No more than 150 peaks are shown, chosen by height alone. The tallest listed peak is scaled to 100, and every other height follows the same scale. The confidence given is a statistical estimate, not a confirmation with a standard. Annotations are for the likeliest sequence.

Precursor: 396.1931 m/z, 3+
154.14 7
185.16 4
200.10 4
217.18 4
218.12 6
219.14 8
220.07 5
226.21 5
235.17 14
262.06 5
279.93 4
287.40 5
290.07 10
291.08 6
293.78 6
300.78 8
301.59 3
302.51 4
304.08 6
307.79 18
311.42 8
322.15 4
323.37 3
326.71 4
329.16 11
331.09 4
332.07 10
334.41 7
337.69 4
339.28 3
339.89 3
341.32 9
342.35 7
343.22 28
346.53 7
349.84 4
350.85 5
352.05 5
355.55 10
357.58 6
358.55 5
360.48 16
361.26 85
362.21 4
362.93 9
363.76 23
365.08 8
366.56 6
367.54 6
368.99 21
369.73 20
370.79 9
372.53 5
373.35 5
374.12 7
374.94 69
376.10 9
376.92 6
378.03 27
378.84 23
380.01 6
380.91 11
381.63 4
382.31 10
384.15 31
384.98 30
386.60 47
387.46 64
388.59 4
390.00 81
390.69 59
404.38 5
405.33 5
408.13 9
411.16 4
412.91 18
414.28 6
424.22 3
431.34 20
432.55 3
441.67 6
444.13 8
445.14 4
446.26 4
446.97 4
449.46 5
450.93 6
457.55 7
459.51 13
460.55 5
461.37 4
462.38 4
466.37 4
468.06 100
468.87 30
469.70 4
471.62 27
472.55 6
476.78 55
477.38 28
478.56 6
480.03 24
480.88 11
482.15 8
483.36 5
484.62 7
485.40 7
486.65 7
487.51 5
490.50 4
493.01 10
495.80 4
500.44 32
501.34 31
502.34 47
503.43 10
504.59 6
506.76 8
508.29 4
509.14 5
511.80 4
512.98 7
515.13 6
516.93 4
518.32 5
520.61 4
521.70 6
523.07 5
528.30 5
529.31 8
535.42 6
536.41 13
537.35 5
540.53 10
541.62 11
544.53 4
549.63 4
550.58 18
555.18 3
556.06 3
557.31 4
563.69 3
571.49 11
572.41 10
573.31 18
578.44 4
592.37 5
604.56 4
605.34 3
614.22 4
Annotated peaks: 332.07 y2 +FR(+10) | 431.34 y3 +V | 502.34 y4 +A | 573.31 y5 +A | 412.91 y7^2 +NH | 476.78 y8^2 +Q | 550.58 y9^2 +M(ox) | 235.17 b2 +SM(ox) | 307.79 b5^2 +QNH | 343.22 b6^2 +A | 503.43 y4 M+1
Candidates, best first:
- SM(ox)QNHAAVFR(+10) (confidence 99%)
PTMs: oxidation on M2 and a heavy SILAC label on R10 | Precursor mass error: -1.2 ppm | Bond coverage: 7 of 9 | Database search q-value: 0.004 | Protein: Succinate dehydrogenase [ubiquinone] flavoprotein subunit, mitochondrial (Sdha, Q8K2B3) | Organism: Mus musculus | Order not shown by the fragments: N4-H5, F9-R10

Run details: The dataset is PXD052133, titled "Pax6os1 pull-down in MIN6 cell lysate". Source organism: Mus musculus. Streptavidin-aptamer tagged RNA bait on streptavidin beads, incubated with SILAC MIN6 lysate (heavy: Pax6os1; light: Slc16a1 3' UTR control), biotin elution; Orbitrap Fusion LC-MS/MS. Experimental condition: strain: MIN6; material: cell lysate; treatment: RNA pull-down; bait: Pax6os1 (heavy) mixed with Slc16a1 3' UTR control (light). Protein cleavage by trypsin. Which instrument and fragmentation? Orbitrap Fusion and CID. The fragment scans are low resolution (about ±0.5 m/z).